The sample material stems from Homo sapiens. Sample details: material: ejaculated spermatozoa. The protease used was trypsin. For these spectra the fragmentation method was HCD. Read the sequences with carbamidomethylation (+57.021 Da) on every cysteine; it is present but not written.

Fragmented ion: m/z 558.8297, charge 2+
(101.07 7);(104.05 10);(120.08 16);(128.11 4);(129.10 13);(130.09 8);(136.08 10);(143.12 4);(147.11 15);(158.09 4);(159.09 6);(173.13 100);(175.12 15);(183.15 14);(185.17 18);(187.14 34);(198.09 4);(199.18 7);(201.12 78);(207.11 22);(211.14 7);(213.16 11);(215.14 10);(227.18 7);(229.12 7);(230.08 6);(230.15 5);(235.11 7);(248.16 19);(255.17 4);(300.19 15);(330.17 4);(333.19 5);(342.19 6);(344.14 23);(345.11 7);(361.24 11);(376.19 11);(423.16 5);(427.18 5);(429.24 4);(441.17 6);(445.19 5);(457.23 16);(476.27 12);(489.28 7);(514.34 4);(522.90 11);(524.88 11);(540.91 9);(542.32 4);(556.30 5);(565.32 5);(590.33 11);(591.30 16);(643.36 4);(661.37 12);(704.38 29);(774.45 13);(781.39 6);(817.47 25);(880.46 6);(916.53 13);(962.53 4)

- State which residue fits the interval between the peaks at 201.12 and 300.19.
  Peak-to-peak difference 99.07; matches valine (V), residue mass 99.07.

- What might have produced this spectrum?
  SLVLLDDLTK
Est. probability: 99%
Could also be: n/a

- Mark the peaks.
  y1 147.11
y2 248.16
y3 361.24
y4 476.27
y5 591.30
y6 704.38
y7 817.47
y8 916.53
b2 201.12
b3 300.19
y1-H2O 129.10
y1-NH3 130.09
y2-H2O 230.15
a2 173.13
int LV-CO 185.17
int LT-CO 187.14
int LL-CO 199.18
int LV 213.16
int LT 215.14
int LL 227.18
int LD 229.12
int DLT 330.17
int LDD 344.14
int DDLT 445.19
int LLDD 457.23

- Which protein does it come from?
  Cilia- and flagella-associated protein 54 (CFAP54, Q96N23), residues 2482 to 2491.

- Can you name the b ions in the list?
  b2 and b3.